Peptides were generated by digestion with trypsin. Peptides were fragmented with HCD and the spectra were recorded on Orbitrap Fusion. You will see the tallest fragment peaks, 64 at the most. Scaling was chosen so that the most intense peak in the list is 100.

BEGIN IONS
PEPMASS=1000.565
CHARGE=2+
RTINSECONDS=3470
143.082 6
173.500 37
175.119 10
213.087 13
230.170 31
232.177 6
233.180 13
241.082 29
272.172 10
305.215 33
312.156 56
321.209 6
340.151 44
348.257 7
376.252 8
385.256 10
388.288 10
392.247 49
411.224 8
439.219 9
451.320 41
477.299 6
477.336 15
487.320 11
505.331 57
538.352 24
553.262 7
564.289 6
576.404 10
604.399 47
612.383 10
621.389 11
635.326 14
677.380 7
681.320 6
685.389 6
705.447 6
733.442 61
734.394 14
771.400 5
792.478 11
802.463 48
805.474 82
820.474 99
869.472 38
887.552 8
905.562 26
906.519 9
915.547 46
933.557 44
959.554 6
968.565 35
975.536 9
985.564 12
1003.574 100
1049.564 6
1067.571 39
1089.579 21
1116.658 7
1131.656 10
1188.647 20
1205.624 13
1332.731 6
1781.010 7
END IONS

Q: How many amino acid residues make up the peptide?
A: 13 residues.

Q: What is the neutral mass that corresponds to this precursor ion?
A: First m/z − 1.00728, then × 2: 1999.115 Da.

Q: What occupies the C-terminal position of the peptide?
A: Lysine [K].

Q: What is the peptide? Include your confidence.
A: (tmtpro)-SLVESIPTPSM(ox)SK(tmtpro) (high, 99%)

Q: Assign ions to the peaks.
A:
- tag ion, 305.215
- b1, 392.247
- y1, 451.320
- a2, 477.336
- b2-18, 487.320
- b2, 505.331
- y2, 538.352
- a3, 576.404
- b3, 604.399
- y3-64, 621.389
- y3, 685.389
- a4, 705.447
- b4, 733.442
- a5, 792.478
- b5-18, 802.463
- y5-64, 805.474
- b5, 820.474
- y5, 869.472
- a6, 905.562
- y6-64, 906.519
- b6-18, 915.547
- b6, 933.557
- parent-64^2, 968.565
- y7-64, 1003.574
- y7-18, 1049.564
- y7, 1067.571
- y8-64, 1116.658
- b8, 1131.656
- y10-64, 1332.731